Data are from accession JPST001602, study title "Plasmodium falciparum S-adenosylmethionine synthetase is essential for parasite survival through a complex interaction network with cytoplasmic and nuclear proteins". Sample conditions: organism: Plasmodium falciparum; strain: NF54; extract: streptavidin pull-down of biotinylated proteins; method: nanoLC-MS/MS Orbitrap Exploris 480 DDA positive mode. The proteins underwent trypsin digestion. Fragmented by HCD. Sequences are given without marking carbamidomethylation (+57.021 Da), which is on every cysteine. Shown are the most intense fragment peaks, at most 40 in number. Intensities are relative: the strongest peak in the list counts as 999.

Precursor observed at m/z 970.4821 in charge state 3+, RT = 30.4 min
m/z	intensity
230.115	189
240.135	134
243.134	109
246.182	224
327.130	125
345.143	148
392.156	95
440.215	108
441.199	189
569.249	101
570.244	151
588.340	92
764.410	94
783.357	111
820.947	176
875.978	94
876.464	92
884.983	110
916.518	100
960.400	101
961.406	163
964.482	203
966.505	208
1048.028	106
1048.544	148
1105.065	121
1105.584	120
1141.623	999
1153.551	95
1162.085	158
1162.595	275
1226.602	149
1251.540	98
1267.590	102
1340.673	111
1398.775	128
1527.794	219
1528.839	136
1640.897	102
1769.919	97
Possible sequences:
#1 QTDLENNYYQIEEKPQNLTNDIVK | 99%
Chemical formula: C126H197N33O46
Theoretical neutral mass: 2908.4090 Da
Precursor mass error: +5.3 ppm
Bonds covered: 15 of 23
Observed mass: 2908.424 Da
Order taken from the database: Q1-T2, E13-K14, P15-Q16, N17-T19, N20-I22, V23-K24
Matched peaks: 230.115: b(2) | 243.134: internal LE | 246.182: y(2) | 327.130: b(3)-H2O | 345.143: b(3) | 392.156: internal NNY | 440.215: b(4)-H2O | 441.199: b(4)-NH3 | 569.249: b(5)-H2O | 570.244: b(5)-NH3 | 588.340: y(5) | 764.410: y(13)++ | 820.947: y(14)++ | 875.978: y(15)-H2O++ | 876.464: y(15)-NH3++ | 884.983: y(15)++ | 916.518: y(8) | 960.400: b(8)-H2O | 961.406: b(8)-NH3 | 964.482: precursor-H2O+++ | 966.505: y(16)++ | 1048.028: y(17)++ | 1105.065: y(18)++ | 1141.623: y(10) | 1153.551: y(19)-NH3++ | 1162.085: y(19)++ | 1162.595: y(19)++ isotope | 1226.602: y(20)++ | 1251.540: b(10)-H2O | 1267.590: b(21)-NH3++ | 1340.673: y(22)++ | 1398.775: y(12) | 1527.794: y(13) | 1640.897: y(14)